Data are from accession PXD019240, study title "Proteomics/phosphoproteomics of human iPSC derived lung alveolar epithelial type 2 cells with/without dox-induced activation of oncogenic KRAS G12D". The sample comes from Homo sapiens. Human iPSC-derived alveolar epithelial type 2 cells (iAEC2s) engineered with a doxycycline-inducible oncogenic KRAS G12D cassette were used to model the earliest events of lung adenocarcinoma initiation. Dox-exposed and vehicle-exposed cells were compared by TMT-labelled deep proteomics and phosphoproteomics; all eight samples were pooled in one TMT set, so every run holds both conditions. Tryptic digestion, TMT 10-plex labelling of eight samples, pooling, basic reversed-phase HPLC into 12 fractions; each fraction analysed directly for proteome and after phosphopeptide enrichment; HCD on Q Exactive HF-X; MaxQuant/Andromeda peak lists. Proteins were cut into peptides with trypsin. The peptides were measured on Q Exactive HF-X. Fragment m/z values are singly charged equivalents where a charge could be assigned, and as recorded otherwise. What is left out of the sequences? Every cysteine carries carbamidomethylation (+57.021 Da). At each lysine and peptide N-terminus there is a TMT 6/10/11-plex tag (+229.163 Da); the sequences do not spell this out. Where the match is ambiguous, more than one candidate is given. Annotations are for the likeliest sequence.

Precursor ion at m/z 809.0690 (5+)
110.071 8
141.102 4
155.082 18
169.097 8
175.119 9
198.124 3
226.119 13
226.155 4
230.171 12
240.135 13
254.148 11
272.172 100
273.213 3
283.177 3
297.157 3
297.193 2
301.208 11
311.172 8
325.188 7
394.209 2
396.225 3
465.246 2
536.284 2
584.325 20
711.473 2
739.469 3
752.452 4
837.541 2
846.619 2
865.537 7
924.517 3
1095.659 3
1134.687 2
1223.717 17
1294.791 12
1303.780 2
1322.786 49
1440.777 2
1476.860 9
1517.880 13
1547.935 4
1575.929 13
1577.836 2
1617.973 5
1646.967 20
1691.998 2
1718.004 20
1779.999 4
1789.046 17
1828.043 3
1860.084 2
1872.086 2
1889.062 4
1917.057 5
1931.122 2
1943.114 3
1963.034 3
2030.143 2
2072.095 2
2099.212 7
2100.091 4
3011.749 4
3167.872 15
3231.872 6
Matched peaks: y1 175.12; y2 272.17; y8 924.52; y13 1692.00; y14 1789.05; y15 1860.08; y16 1931.12; y18 2099.21; b1 301.21; b4 584.33; b7 1095.66; b9 1223.72; b10 1322.79; b12 1476.86; b13 1575.93; b14 1646.97; b15 1718.00; b17 1872.09; b18 1943.11; a1 273.21; a10 1294.79; a13 1547.94; PA-CO internal 141.10; PG internal 155.08; PA internal 169.10; APG internal 226.12; AAP internal 240.14; AAPG internal 297.16; GVPG internal 311.17; AGVP internal 325.19; PGAPA internal 394.21; PGVAA internal 396.23; PGAPAA internal 465.25; PGKAGV internal 739.47; PPAKE internal 752.45; PPAKEI internal 865.54; cleaved tag 230.17
Best match: APADPGKAGVPGVAAPGAPAAAPPAKEIPEVLVDPR
Probability: 0.99
Next best: nothing close
Modifications: only the fixed ones
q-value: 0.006
Protein: Serine/threonine-protein kinase PLK1 (PLK1, P53350)
Position in protein: 13-48
Protein's organism: Homo sapiens
Observed mass: 4040.309 Da